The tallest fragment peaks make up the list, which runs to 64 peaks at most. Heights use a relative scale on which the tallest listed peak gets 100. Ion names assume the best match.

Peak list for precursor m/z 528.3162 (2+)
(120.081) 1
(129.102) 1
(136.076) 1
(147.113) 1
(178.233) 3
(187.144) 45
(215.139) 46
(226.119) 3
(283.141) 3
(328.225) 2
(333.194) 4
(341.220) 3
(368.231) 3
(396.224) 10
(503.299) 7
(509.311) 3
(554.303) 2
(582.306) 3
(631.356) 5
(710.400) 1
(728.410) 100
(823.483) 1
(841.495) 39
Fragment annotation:
ion	m/z
y1-H2O	129.102
y1	147.113
a2	187.144
b2	215.139
PQ internal	226.119
PQG internal	283.141
b3	328.225
y2	333.194
LPQG internal	396.224
y4	503.299
PQGLW internal	582.306
y5	631.356
y6	728.410
y7	841.495
Peptide: TLLPQGLWK (very strong, 99%)
Molecular formula: C51H82N12O12 | Error: +0.3 ppm | Intensity explained: 93% | Bonds covered: 6 of 8 | Order not fixed by the main ion series: T1-L2, G6-L7

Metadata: The study's record names Spodoptera frugiperda and Trichoplusia ni. The sample: strain: High Five; material: cells; extract: tryptic peptides, high pH reversed-phase prefractionated; method: MaxQuant Andromeda peak list, HCD FTMS. Digestion was done with trypsin. Peaks come from MaxQuant's processed lists, in which most multiply charged fragments are given as 1+.